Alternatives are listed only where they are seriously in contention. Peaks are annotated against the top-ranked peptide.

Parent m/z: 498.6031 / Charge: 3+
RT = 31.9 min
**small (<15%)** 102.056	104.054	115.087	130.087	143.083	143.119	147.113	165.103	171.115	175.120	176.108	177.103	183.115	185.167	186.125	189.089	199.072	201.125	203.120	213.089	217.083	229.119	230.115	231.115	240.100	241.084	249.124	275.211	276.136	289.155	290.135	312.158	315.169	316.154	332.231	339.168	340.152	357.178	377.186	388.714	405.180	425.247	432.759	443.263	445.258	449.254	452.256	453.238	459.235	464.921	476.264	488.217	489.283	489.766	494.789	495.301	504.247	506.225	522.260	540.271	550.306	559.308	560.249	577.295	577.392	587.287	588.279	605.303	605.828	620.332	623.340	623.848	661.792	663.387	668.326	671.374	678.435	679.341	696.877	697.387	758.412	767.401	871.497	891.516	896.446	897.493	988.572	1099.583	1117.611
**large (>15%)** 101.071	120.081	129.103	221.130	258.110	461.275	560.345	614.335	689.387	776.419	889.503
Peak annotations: 101.071 -> imm(Q), 102.056 -> imm(E), 120.081 -> imm(F), 129.103 -> y1-H2O, 130.087 -> y1-NH3, 147.113 -> y1, 183.115 -> internal LS-H2O, 186.125 -> internal GK, 189.089 -> internal SE-CO, 199.072 -> internal SE-H2O, 201.125 -> internal LS, 217.083 -> internal SE, 221.130 -> a2, 229.119 -> internal EV, 230.115 -> internal QE-CO, 231.115 -> b2-H2O, 240.100 -> internal QE-H2O, 249.124 -> b2, 258.110 -> internal QE, 275.211 -> y2, 276.136 -> internal FQ, 315.169 -> internal EGK, 316.154 -> internal SEV, 332.231 -> y3, 339.168 -> internal QEV-H2O, 357.178 -> internal QEV, 377.186 -> b3, 388.714 -> y7^2, 405.180 -> internal FQE, 443.263 -> y4-H2O, 445.258 -> y8^2, 461.275 -> y4, 464.921 -> y12^3, 488.217 -> b4-H2O, 494.789 -> y9^2, 504.247 -> internal FQEV, 506.225 -> b4, 550.306 -> y10-H2O^2, 559.308 -> y10^2, 560.345 -> y5, 587.287 -> b5-H2O, 605.303 -> b5, 614.335 -> y11-H2O^2, 623.340 -> y11^2, 671.374 -> y6-H2O, 689.387 -> y6, 696.877 -> y12^2, 758.412 -> y7-H2O, 776.419 -> y7, 871.497 -> y8-H2O, 889.503 -> y8, 988.572 -> y9, 1117.611 -> y10
Best hit: TFQEVLSEVEGKK
Chance of being right: 99%
Formula: C66H108N16O23
Calculated mass: 1492.7773 Da
Share of listed intensity explained: 81%
Bond coverage: 12 of 12
From protein: Pyruvate carboxylase (C3Y92_12890, A0A4P6HN69)
Location: 5-17
Residues the ladder does not order: none

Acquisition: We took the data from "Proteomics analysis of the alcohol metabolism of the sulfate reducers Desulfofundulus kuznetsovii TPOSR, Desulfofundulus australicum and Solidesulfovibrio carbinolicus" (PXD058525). Sample details: material: cells; genotype: wild type; treatment: electron donor: methanol; dose: 20 mM; medium: sulfate basal medium with cobalt and vitamin B12; time: mid-exponential phase. Peptides were produced with trypsin as the protease. Spectra from Orbitrap Exploris 480, fragmentation method HCD.